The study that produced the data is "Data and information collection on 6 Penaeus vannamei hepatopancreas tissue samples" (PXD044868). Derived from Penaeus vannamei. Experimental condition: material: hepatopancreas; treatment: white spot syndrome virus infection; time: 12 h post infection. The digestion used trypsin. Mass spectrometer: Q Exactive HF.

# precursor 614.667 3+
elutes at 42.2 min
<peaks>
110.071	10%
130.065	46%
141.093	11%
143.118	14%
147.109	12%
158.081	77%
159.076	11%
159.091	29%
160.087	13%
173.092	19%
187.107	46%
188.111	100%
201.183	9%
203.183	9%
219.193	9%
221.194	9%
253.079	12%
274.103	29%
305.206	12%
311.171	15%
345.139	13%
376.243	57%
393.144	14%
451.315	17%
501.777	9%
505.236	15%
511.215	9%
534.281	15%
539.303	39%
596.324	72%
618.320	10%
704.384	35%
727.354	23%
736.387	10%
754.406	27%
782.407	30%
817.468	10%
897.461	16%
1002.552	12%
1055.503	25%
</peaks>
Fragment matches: y7 727.354 | y9 +GI 897.461 | b3 +[iTRAQ8plex]-DGG 534.281 | b5 +IG 704.384 | b6 +I 817.468 | b8 +QG 1002.552
Best hit: [iTRAQ8plex]-DGGIGIQGIM[Oxidation]GPPGPR
ID confidence: 0.80
Runners-up: [iTRAQ8plex]-DGGIGIQGIMGPP[Oxidation]GPR, probability 0.05
These differ only in where the modification sits.
Protein: Fibril-forming collagen alpha chain-like (C7M84_006818, A0A423TE44)
Position in protein: 1370-1385
Organism: Penaeus vannamei